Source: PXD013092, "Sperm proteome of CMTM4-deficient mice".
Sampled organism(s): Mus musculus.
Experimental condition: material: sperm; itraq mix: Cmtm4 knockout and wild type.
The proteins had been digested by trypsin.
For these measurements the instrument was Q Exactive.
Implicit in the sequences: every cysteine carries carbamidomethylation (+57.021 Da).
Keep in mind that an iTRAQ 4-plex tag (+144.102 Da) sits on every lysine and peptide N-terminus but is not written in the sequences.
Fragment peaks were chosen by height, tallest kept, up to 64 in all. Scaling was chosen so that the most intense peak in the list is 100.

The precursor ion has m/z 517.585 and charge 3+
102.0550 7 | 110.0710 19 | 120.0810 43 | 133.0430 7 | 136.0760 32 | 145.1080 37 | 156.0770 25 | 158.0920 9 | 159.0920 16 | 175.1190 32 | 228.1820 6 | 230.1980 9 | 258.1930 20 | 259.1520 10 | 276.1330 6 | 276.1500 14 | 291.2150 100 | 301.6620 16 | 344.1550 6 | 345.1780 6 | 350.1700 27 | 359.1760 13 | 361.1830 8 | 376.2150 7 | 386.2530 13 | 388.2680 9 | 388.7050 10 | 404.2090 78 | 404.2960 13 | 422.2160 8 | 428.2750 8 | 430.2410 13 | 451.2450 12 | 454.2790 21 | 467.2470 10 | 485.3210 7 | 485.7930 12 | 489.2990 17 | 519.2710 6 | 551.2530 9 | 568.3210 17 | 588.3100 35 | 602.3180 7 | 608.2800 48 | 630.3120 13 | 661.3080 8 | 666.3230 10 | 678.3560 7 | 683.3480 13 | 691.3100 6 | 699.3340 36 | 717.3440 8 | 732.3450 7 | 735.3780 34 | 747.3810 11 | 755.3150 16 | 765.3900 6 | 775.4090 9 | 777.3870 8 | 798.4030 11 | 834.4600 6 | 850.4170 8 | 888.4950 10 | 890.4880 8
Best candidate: NYEGM(+15.99)IDNYK
Assignment confidence: very strong, 99%
PTMs: oxidation on M5
Formula: C62[13C]6H103N15[15N]2O22S
Theoretical neutral mass: 1549.7326 Da
Share of listed intensity explained: 39%
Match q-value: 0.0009
Protein: Outer dense fiber protein 2 (Odf2, A3KGV1)
Protein positions: 538-547
Neutral mass: 1549.733 Da
Peak annotations:
102.0550 7 "immonium E" | 110.0710 19 "unknown" | 120.0810 43 "unknown" | 133.0430 7 "unknown" | 136.0760 32 "immonium Y" | 145.1080 37 "tag ion" | 156.0770 25 "unknown" | 158.0920 9 "unknown" | 159.0920 16 "unknown" | 175.1190 32 "unknown" | 228.1820 6 "unknown" | 230.1980 9 "unknown" | 258.1930 20 "unknown" | 259.1520 10 "b1" | 276.1330 6 "unknown" | 276.1500 14 "y3-NH3 2+" | 291.2150 100 "y1" | 301.6620 16 "unknown" | 344.1550 6 "unknown" | 345.1780 6 "unknown" | 350.1700 27 "unknown" | 359.1760 13 "unknown" | 361.1830 8 "unknown" | 376.2150 7 "unknown" | 386.2530 13 "unknown" | 388.2680 9 "unknown" | 388.7050 10 "unknown" | 404.2090 78 "b2-H2O" | 404.2960 13 "unknown" | 422.2160 8 "b2" | 428.2750 8 "unknown" | 430.2410 13 "unknown" | 451.2450 12 "unknown" | 454.2790 21 "y2" | 467.2470 10 "unknown" | 485.3210 7 "unknown" | 485.7930 12 "unknown" | 489.2990 17 "unknown" | 519.2710 6 "unknown" | 551.2530 9 "b3" | 568.3210 17 "y3" | 588.3100 35 "unknown" | 602.3180 7 "unknown" | 608.2800 48 "b4" | 630.3120 13 "unknown" | 661.3080 8 "unknown" | 666.3230 10 "y4-NH3" | 678.3560 7 "unknown" | 683.3480 13 "y4" | 691.3100 6 "unknown" | 699.3340 36 "unknown" | 717.3440 8 "unknown" | 732.3450 7 "unknown" | 735.3780 34 "unknown" | 747.3810 11 "unknown" | 755.3150 16 "b5" | 765.3900 6 "unknown" | 775.4090 9 "unknown" | 777.3870 8 "unknown" | 798.4030 11 "unknown" | 834.4600 6 "unknown" | 850.4170 8 "unknown" | 888.4950 10 "unknown" | 890.4880 8 "unknown"